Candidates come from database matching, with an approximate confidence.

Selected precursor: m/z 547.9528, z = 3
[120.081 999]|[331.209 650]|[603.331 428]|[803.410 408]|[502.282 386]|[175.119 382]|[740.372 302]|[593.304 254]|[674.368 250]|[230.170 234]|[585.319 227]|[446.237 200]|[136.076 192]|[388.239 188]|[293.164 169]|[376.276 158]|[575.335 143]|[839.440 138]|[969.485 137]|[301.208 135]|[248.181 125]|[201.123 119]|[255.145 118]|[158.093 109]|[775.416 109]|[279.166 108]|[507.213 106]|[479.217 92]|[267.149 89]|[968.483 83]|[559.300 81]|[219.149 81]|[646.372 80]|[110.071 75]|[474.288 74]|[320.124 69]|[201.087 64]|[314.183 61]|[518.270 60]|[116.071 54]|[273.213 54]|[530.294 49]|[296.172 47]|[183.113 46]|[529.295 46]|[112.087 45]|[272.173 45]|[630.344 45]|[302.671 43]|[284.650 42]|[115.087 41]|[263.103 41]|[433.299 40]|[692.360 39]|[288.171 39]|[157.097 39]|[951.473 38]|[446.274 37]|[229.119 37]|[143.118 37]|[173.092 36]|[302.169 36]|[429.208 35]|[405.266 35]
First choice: [TMT6plex]-ASNTAEVFFDGVR
Confidence in the match: secure
Lower-ranked matches: none found
PTMs: a TMT 6/10/11-plex tag on the N-terminus; Formula: C70[13C]4H113N18[15N]O23; Monoisotopic mass: 1640.8361 Da; Precursor error: +0.3 ppm; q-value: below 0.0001; Taxon: Homo sapiens
Peaks accounted for: imm(F) at 120.081, y_3 at 331.209, b_4 at 603.331, b_6 at 803.410, b_3 at 502.282, y_1 at 175.119, y_6 at 740.372, y_5 at 593.304, b_5 at 674.368, cleaved tag at 230.170, b_4-H2O at 585.319, y_4 at 446.237, b_2 at 388.239, a_4 at 575.335, y_7 at 839.440, b_1 at 301.208, int. EV-CO at 201.123, y_1-NH3 at 158.093, a_6 at 775.416, y_8 at 968.483, a_5 at 646.372, a_3 at 474.288, int. FDG at 320.124, int. AE at 201.087, y_3-NH3 at 314.183, a_1 at 273.213, imm(R-NH3) at 112.087, int. FD at 263.103, int. GV at 157.097, int. EV at 229.119, int. TA at 173.092, y_4-NH3 at 429.208

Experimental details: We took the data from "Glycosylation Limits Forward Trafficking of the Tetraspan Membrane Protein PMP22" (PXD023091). Organism of origin: Homo sapiens. The sample: strain: HEK293; material: cell lysate; treatment: anti-myc co-immunoprecipitation (PMP22 bait); extract: anti-myc immunoprecipitate; method: TMT 6-plex, MudPIT LC-MS/MS. Proteolytic enzyme: trypsin. Fragmented using HCD.